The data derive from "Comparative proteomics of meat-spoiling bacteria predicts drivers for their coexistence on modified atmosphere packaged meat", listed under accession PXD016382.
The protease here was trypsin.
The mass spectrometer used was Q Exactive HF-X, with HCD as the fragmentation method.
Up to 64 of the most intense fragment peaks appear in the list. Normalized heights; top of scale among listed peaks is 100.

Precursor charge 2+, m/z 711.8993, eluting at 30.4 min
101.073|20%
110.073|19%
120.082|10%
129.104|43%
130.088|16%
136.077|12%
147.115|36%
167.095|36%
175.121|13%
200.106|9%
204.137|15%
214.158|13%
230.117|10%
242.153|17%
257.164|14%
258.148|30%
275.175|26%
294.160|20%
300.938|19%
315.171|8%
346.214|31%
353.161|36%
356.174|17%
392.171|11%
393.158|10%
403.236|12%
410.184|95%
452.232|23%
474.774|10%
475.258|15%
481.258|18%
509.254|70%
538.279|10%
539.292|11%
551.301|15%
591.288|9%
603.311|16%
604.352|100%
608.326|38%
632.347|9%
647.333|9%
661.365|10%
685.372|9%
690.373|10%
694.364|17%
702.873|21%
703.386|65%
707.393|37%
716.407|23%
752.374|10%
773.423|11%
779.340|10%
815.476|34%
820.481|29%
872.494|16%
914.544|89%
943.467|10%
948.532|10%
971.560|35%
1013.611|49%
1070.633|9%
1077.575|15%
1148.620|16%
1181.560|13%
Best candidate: TNH[Carbamidomethyl]VVVIQEAQK (favoured)
Peaks accounted for: 101.073 -> imm. Q | 110.073 -> imm. H | 129.104 -> y1-H2O | 130.088 -> y1-NH3 | 147.115 -> y1 | 200.106 -> int AQ | 214.158 -> int IQ-CO | 242.153 -> int IQ | 257.164 -> y2-H2O | 258.148 -> y2-NH3 | 275.175 -> y2 | 294.160 -> int H[Carbamidomethyl]V | 346.214 -> y3 | 392.171 -> b3-H2O | 393.158 -> b3-NH3 | 410.184 -> b3 | 474.774 -> b8(2+) | 475.258 -> y4 | 481.258 -> a4 | 509.254 -> b4 | 539.292 -> b9(2+) | 603.311 -> y5 | 604.352 -> y10(2+) | 608.326 -> b5 | 690.373 -> b6-NH3 | 703.386 -> precursor-NH3(2+) | 707.393 -> b6 | 716.407 -> y6 | 815.476 -> y7 | 820.481 -> b7 | 914.544 -> y8 | 948.532 -> b8 | 1013.611 -> y9 | 1077.575 -> b9 | 1148.620 -> b10